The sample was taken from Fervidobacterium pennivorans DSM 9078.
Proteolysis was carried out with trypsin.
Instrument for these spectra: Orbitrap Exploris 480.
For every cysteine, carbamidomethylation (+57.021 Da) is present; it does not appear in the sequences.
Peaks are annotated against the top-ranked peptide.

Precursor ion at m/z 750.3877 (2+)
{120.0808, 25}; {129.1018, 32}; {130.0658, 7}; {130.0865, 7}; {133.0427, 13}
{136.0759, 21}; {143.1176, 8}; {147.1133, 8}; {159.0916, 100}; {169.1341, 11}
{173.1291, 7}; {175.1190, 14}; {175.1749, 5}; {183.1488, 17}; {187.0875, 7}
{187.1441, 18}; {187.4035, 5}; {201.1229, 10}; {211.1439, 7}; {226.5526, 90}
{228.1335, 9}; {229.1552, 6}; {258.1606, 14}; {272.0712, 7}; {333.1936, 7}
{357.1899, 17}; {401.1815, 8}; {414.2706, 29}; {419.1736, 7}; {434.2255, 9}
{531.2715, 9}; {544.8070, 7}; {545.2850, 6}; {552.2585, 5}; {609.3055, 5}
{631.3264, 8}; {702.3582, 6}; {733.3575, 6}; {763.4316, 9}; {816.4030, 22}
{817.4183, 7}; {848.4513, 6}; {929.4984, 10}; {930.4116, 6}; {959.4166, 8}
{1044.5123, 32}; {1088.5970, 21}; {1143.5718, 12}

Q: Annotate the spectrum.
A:
147.1133 → y1 +K
414.2706 → y4 +PVA
631.3264 → y6 +GC
702.3582 → y7 +A
816.4030 → y8 +N
929.4984 → y9 +L
1044.5123 → y10 +D
1143.5718 → y11 +V
357.1899 → b3 +GLW
129.1018 → y1-H2O
130.0865 → y1-NH3
201.1229 → y2-NH3
143.1176 → a2
401.1815 → int(WVD)
133.0427 → imm C(cam)
159.0916 → imm W

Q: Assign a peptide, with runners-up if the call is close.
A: GLWVDLNAGCPVAK - 99%

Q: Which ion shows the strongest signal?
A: The ion at m/z 159.0916 is imm W, corresponding to the immonium ion of tryptophan.

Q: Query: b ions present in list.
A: b3.